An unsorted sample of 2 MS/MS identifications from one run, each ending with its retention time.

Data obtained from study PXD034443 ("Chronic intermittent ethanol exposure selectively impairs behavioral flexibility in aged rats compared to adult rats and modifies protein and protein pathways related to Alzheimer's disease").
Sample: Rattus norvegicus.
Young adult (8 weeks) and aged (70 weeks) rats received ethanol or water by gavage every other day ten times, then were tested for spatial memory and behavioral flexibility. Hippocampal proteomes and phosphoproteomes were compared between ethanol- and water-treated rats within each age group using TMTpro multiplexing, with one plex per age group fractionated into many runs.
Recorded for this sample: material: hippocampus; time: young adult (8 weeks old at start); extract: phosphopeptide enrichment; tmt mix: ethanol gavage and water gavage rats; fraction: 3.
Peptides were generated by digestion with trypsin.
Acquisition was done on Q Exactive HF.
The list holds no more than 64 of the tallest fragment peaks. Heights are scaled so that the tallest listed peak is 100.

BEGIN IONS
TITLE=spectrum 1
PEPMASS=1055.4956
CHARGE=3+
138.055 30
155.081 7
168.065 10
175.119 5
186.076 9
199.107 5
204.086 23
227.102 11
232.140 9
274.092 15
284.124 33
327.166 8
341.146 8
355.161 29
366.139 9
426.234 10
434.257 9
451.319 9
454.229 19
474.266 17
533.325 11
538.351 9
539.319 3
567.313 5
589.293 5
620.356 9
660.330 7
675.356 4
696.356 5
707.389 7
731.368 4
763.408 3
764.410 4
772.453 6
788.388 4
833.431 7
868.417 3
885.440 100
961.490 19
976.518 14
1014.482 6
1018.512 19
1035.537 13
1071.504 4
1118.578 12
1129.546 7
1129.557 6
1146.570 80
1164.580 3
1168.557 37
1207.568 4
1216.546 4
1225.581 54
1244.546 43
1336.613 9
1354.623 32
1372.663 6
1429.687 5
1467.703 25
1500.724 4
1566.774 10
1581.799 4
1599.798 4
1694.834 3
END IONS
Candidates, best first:
#1 [TMTpro]-EVSSGS[Phospho]QGQPEGAVIEGPGEPGAADLEGR (99%)
Matched peaks: internal GP at 155.081; y1 at 175.119; internal PE-28 at 199.107; internal PE at 227.102; y2 at 232.140; internal PEG at 284.124; internal EGPG at 341.146; internal QPE at 355.161; b1 at 434.257; internal PEGAV at 454.229; y4 at 474.266; b2 at 533.325; internal PEGAVI at 567.313; y5 at 589.293; b3 at 620.356; y6 at 660.330; b4 at 707.389; y7 at 731.368; b5 at 764.410; y8 at 788.388; b6-98 at 833.431; y9-17 at 868.417; y9 at 885.440; b7-98 at 961.490; y10 at 1014.482; b8-98 at 1018.512; y11 at 1071.504; b9-98 at 1146.570; y12 at 1168.557; y13-18 at 1207.568; a9 at 1216.546; y13 at 1225.581; b9 at 1244.546; y14-18 at 1336.613; y14 at 1354.623; b11-98 at 1372.663; b12-98 at 1429.687; y15 at 1467.703; b13-98 at 1500.724; y16 at 1566.774; b14-98 at 1599.798; y18 at 1694.834
Retention time: 89.2 min

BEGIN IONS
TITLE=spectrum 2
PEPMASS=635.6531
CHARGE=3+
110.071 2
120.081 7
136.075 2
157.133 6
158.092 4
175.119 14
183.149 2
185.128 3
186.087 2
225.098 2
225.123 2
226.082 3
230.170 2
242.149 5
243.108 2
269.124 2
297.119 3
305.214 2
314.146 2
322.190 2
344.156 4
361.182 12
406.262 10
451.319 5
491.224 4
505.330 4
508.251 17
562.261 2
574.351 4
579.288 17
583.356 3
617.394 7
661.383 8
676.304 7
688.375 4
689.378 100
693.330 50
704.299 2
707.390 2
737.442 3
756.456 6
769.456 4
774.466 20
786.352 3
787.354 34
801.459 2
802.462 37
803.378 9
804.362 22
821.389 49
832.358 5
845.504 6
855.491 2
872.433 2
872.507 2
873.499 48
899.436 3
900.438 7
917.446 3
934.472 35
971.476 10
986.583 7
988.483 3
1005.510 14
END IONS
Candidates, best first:
#1 [TMTpro]-TVS[Phospho]DLALQNAFGER (99%)
Matched peaks: Imm-F at 120.081; internal LA-28 at 157.133; y1-17 at 158.092; y1 at 175.119; internal LA at 185.128; internal NA at 186.087; internal LQ at 242.149; internal QN at 243.108; cleaved tag at 305.214; internal QNA at 314.146; y3-17 at 344.156; y3 at 361.182; b1 at 406.262; y4-17 at 491.224; b2 at 505.330; y4 at 508.251; y5-17 at 562.261; b3-98 at 574.351; y5 at 579.288; y6-17 at 676.304; b4-98 at 689.378; y6 at 693.330; b4 at 787.354; b5-98 at 802.462; y7-18 at 803.378; y7-17 at 804.362; y7 at 821.389; b6-98 at 873.499; b5 at 900.438; y8-17 at 917.446; y8 at 934.472; b6 at 971.476; b7-98 at 986.583; y9-17 at 988.483; y9 at 1005.510
Retention time: 104.5 min